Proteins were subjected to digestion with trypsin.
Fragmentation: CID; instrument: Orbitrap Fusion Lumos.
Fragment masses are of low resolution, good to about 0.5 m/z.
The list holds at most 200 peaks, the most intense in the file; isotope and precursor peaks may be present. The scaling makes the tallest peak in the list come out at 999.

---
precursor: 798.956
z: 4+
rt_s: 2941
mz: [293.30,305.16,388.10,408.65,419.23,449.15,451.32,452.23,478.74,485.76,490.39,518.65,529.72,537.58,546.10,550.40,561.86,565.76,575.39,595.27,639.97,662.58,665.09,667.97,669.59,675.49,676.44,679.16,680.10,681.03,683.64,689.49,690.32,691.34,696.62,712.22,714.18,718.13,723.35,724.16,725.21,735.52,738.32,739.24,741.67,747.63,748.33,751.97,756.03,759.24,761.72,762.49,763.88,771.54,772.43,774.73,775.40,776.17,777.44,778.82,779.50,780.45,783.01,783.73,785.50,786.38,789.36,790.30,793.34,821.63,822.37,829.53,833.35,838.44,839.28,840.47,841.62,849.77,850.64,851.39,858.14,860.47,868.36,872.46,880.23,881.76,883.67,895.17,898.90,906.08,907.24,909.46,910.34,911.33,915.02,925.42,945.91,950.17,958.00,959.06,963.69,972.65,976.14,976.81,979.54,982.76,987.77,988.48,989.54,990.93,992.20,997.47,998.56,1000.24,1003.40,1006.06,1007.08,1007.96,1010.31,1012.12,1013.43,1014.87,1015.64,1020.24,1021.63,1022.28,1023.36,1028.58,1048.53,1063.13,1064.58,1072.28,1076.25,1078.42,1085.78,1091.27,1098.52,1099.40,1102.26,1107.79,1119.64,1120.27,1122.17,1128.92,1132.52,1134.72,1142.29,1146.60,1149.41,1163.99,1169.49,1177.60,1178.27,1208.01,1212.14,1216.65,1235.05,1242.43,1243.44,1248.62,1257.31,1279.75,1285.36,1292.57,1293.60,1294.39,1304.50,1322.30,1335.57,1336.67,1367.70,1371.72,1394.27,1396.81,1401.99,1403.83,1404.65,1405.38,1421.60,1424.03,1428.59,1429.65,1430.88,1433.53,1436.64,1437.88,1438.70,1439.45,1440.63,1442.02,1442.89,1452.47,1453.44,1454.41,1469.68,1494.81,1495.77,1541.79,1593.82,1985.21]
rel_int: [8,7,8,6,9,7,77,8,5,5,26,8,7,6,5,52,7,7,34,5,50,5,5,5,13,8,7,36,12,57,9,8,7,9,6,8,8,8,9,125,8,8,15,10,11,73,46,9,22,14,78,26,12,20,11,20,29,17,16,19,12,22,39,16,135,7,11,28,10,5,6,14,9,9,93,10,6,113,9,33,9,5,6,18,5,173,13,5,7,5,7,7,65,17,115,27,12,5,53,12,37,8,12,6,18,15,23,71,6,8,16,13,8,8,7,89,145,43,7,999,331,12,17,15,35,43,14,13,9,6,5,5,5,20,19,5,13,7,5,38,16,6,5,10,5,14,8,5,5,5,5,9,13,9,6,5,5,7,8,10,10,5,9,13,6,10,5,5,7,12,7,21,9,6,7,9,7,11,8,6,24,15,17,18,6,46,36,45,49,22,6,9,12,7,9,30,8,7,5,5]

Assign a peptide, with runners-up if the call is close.
1. [+304.2071]-NK[+304.2071]QGLETDNK[+304.2071]ELAC[+57.0215]EVK[+304.2071], 99%

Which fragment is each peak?
451.32,y1
550.40,y2
839.28,y4
910.34,y5
849.77,y9++
958.00,y11++
1107.79,y14++
851.39,b2
490.39,b3++
575.39,b5++
639.97,b6++
1494.81,b8
724.16,b11+++
785.50,b13+++
881.76,b15+++
1371.72,b16++
915.02,b16+++
1013.43,y12-H2O++
1012.12,b10-H2O++
452.23,y1 isotope
840.47,y4 isotope
911.33,y5 isotope
1495.77,b8 isotope

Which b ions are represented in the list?
b2, b3, b5, b6, b8, b11, b13, b15 and b16.

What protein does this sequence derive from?
Myosin-10 (MYH10, P35580), residues 1225 to 1241.

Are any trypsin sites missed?
missed=2; after K2 and K10.

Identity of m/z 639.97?
What appears at m/z 639.97 is b6++, namely the first 6 residues (NKQGLE), charge 2+.